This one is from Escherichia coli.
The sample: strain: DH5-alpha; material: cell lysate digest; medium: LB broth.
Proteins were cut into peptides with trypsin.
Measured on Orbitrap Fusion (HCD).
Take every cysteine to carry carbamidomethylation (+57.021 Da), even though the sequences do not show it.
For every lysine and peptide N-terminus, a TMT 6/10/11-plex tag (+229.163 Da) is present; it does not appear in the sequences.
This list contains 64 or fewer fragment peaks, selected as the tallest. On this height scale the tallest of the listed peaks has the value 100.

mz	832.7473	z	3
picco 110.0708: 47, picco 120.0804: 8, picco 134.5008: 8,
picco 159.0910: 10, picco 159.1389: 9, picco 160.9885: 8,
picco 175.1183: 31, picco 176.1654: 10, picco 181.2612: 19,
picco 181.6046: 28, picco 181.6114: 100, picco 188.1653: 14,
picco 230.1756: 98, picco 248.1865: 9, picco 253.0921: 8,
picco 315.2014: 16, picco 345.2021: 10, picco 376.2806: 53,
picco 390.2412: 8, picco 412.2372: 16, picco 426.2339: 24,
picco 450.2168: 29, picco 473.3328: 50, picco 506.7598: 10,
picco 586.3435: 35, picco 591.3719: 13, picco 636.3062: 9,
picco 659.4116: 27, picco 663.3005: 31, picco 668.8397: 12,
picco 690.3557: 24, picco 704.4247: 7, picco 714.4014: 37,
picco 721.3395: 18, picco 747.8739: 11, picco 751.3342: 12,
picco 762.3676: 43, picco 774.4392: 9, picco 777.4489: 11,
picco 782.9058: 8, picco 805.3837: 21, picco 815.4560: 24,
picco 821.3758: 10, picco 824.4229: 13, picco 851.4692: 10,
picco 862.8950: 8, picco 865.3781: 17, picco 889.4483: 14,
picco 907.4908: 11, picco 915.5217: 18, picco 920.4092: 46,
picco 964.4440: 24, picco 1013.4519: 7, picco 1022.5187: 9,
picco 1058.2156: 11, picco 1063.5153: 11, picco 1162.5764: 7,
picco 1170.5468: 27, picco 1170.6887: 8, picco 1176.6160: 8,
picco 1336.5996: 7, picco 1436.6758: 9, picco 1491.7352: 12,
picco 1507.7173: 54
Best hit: CGTDVHIYNWDEWSQK (prob. 75%)
Neutral mass: 2495.220 Da
Identified fragments:
H immonium	110.0708
W immonium	159.0910
y1	376.2806
b6²⁺	450.2168
b7²⁺	506.7598
y3	591.3719
b9-H2O²⁺	636.3062
b4	663.3005
b5	762.3676
y4	777.4489